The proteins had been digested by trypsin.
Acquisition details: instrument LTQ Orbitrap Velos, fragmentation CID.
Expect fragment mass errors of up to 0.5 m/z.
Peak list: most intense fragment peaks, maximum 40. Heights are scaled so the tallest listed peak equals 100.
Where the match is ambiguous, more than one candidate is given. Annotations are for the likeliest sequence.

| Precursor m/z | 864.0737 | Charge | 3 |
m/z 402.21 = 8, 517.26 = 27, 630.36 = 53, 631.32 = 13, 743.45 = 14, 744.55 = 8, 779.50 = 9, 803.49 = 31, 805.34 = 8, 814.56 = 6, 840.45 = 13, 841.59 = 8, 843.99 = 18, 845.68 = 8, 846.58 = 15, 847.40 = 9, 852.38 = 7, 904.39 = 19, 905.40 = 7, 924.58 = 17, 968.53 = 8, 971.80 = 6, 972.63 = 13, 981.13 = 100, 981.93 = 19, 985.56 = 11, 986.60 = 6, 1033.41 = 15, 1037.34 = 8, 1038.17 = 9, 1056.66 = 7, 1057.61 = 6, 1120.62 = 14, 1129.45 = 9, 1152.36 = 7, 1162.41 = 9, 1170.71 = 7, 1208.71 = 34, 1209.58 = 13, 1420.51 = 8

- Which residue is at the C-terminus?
  Arginine (R).

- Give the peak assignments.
  402.21: y3; 517.26: y4; 630.36: y5; 743.45: y6; 985.56: y8; 1056.66: y9; 1170.71: y10; 779.50: y13²⁺; 843.99: y14²⁺; 1129.45: y19²⁺; 805.34: b6; 904.39: b7; 1033.41: b8; 1162.41: b9; 1420.51: b11; 803.49: b13²⁺; 924.58: b15²⁺; 981.13: b16²⁺; 1037.34: b17²⁺; 1208.71: b20²⁺; 840.45: y7-NH3; 968.53: y8-NH3; 971.80: b16-H2O²⁺; 631.32: y5 13C; 744.55: y6 13C; 841.59: y7-NH3 13C; 905.40: b7 13C; 986.60: y8 13C

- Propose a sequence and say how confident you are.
  WFVDEQVEEEENAQNIIDNLR (prob. 99%)